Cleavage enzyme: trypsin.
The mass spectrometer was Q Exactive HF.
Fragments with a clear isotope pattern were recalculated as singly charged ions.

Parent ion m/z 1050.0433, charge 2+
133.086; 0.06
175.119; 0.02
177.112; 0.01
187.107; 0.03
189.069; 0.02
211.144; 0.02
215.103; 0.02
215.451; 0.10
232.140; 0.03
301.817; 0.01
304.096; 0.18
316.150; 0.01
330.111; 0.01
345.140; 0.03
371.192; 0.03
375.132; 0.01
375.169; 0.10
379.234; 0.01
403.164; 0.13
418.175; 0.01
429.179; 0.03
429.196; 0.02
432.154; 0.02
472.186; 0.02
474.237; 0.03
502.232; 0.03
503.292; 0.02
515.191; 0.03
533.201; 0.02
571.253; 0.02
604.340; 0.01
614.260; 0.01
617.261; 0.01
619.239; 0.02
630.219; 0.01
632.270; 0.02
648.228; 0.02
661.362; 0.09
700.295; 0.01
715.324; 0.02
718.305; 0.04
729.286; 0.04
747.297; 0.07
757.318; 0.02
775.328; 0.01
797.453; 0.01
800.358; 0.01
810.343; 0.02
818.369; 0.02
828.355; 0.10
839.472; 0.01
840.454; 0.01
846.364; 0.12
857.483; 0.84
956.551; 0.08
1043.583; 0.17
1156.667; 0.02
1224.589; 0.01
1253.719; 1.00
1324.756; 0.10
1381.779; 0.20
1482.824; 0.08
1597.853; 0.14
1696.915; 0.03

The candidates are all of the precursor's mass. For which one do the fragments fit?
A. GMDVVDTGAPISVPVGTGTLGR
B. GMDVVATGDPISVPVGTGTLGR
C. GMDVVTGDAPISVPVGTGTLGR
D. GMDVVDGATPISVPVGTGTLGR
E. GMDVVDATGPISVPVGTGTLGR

Best fit: A

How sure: 0.99
Identified fragments: 175.12 (y1) | 232.14 (y2) | 503.29 (y5) | 604.34 (y6) | 661.36 (y7) | 857.48 (y9) | 956.55 (y10) | 1043.58 (y11) | 1156.67 (y12) | 1253.72 (y13) | 1324.76 (y14) | 1381.78 (y15) | 1482.82 (y16) | 1597.85 (y17) | 1696.92 (y18) | 189.07 (b2) | 304.10 (b3) | 403.16 (b4) | 502.23 (b5) | 617.26 (b6) | 718.31 (b7) | 775.33 (b8) | 846.36 (b9) | 839.47 (y9-H2O) | 840.45 (y9-NH3) | 700.30 (b7-H2O) | 757.32 (b8-H2O) | 828.36 (b9-H2O) | 1224.59 (b13-H2O) | 375.17 (a4) | 474.24 (a5) | 818.37 (a9) | 187.11 (internal-SV) | 211.14 (internal-PI) | 215.10 (internal-DV) | 316.15 (internal-VDT) | 345.14 (internal-DTGA) | 429.20 (internal-DVVD)